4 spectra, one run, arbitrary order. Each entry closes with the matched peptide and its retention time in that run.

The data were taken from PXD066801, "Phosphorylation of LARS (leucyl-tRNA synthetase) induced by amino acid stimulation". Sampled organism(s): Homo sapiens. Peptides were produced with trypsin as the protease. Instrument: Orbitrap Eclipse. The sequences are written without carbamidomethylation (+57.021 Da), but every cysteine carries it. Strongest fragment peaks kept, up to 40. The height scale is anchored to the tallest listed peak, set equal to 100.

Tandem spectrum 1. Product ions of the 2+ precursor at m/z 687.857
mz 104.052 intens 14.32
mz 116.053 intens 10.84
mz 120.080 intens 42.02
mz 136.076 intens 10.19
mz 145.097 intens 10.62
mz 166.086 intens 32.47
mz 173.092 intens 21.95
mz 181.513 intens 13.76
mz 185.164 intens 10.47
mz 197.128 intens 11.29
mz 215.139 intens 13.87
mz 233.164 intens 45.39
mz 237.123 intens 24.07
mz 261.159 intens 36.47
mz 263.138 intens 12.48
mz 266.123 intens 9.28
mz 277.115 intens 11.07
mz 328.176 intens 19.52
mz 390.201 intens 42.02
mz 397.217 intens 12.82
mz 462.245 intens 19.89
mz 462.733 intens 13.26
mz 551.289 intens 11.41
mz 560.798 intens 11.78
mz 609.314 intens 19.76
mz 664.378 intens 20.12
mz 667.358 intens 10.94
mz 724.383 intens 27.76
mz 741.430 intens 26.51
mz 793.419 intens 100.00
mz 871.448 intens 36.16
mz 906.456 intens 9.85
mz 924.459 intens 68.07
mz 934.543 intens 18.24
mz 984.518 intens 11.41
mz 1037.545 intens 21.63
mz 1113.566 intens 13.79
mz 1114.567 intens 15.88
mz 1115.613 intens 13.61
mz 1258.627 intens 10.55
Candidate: GAHLTALEMLTAF (confidence 99%)
Peak annotations:
166.086 → y1
237.123 → y2
266.123 → b3
551.289 → b6
664.378 → b7
793.419 → b8
397.217 → b8++
924.459 → b9
462.733 → b9++
1037.545 → b10
462.245 → b5-H2O
906.456 → b9-H2O
560.798 → b11-H2O++
145.097 → int(TA-CO)
173.092 → int(TA)
197.128 → int(LT-H2O)
215.139 → int(LT)
104.052 → imm. M
120.080 → imm. F
tR = 124.7 min

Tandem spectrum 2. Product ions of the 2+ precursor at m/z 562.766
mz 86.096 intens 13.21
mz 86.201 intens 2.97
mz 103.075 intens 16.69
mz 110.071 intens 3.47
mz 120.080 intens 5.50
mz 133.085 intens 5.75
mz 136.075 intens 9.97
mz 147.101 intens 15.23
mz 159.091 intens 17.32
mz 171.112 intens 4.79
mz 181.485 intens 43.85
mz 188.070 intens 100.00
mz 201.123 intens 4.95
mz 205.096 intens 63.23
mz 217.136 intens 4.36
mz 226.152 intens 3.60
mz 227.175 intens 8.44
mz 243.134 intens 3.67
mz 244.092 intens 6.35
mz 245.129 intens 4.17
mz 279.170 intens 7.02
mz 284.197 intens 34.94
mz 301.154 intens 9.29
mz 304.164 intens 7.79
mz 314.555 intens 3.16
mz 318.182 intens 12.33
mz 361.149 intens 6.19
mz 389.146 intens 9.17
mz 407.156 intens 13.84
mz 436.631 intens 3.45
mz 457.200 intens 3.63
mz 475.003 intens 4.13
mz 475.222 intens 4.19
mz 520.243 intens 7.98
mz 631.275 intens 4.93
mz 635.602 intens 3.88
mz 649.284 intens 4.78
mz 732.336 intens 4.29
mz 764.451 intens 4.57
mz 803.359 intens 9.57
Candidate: ENYLEATVW (confidence 99%)
Peak annotations:
205.096 → y1
304.164 → y2
244.092 → b2
407.156 → b3
520.243 → b4
649.284 → b5
389.146 → b3-H2O
631.275 → b5-H2O
803.359 → b7-H2O
86.096 → imm. L/I
136.075 → imm. Y
159.091 → imm. W
tR = 115.7 min

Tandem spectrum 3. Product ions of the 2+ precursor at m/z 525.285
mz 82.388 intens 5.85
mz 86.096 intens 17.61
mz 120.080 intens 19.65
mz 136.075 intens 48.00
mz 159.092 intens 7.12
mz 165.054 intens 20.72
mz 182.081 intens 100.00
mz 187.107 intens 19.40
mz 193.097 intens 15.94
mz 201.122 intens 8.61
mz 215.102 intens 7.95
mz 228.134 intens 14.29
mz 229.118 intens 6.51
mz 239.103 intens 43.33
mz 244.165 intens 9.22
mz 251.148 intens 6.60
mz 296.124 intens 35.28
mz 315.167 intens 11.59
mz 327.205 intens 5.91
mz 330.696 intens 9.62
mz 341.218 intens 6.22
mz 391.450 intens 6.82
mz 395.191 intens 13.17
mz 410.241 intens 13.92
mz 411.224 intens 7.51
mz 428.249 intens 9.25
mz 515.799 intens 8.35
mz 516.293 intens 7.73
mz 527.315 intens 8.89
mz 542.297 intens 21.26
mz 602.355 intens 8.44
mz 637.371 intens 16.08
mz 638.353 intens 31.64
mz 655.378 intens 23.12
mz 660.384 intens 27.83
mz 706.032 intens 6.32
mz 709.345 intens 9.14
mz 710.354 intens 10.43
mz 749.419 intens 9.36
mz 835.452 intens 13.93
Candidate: VQIEKGVNY (confidence 98%)
Peak annotations:
182.081 → y1
296.124 → y2
395.191 → y3
709.345 → y6
228.134 → b2
341.218 → b3
655.378 → b6
637.371 → b6-H2O
638.353 → b6-NH3
315.167 → int(EKG)
428.249 → int(IEKG)
86.096 → imm. L/I
136.075 → imm. Y
tR = 99.2 min

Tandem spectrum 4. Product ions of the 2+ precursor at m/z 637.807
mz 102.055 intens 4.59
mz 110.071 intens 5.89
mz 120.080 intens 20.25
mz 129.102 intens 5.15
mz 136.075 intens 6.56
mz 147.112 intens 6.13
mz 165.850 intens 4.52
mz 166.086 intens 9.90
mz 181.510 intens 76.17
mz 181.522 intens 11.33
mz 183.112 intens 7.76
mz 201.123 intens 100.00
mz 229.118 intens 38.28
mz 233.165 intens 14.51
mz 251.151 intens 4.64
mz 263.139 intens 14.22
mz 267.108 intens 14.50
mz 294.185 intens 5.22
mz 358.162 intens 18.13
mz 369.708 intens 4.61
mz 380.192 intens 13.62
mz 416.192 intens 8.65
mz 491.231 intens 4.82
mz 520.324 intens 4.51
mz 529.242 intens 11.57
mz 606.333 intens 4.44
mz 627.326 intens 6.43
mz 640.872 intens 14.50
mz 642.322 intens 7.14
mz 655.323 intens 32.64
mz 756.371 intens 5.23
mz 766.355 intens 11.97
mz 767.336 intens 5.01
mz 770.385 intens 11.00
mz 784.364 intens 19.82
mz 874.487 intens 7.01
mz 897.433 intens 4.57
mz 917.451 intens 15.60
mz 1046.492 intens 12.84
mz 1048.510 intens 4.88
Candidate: DLEFQLHEPF (confidence 99%)
Peak annotations:
166.086 → y1
263.139 → y2
529.242 → y4
642.322 → y5
770.385 → y6
917.451 → y7
1046.492 → y8
229.118 → b2
358.162 → b3
201.123 → a2
251.151 → int(LH)
267.108 → int(HE)
380.192 → int(LHE)
102.055 → imm. E
110.071 → imm. H
120.080 → imm. F
tR = 115.7 min